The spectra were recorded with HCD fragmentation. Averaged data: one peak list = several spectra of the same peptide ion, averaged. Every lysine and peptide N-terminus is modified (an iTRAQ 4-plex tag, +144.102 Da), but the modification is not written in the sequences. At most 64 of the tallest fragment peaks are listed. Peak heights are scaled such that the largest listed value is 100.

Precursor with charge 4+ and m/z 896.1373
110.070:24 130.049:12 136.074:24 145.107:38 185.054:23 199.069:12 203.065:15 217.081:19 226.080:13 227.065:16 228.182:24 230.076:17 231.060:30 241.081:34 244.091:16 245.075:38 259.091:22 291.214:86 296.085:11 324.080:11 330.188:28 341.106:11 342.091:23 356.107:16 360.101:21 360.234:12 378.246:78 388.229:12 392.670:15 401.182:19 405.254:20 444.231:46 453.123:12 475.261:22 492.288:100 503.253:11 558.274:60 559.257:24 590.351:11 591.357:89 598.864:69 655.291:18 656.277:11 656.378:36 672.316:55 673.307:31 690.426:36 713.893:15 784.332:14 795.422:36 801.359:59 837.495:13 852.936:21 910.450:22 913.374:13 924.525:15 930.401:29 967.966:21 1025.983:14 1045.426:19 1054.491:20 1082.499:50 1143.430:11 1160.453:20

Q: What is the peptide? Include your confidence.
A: {"GQNNNEEDDEEGGDDDDYDDKSFVVNSK": "99%"}

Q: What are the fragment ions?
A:
- y1, 291.214
- y2, 378.246
- y3, 492.288
- y4, 591.357
- y5, 690.426
- y6, 837.495
- y7, 924.525
- y8(2+), 598.864
- y9(2+), 656.378
- y10(2+), 713.893
- y11(2+), 795.422
- y12(2+), 852.936
- y13(2+), 910.450
- y14(2+), 967.966
- y17(2+), 1082.499
- b2, 330.188
- b3, 444.231
- b4, 558.274
- b5, 672.316
- b6, 801.359
- b7, 930.401
- b8, 1045.426
- b9, 1160.453
- y2-H2O, 360.234
- y3-NH3, 475.261
- y8-NH3(2+), 590.351
- b5-NH3, 655.291
- b6-NH3, 784.332
- b7-NH3, 913.374
- b9-NH3, 1143.430
- internal-DD-CO, 203.065
- internal-ED-CO, 217.081
- internal-NE-H2O, 226.080
- internal-ED-H2O, 227.065
- internal-GGD, 230.076
- internal-DD, 231.060
- internal-EE-H2O, 241.081
- internal-NE, 244.091
- internal-ED, 245.075
- internal-EE, 259.091
- internal-EDD-H2O, 342.091
- internal-EDD, 360.101
- internal-DK, 388.229
- internal-DDK, 503.253
- Y immonium, 136.074
- intact tag, 145.107

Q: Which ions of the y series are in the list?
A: y1, y2, y3, y4, y5, y6, y7, y8, y9, y10, y11, y12, y13, y14 and y17.

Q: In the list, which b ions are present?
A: b2, b3, b4, b5, b6, b7, b8 and b9.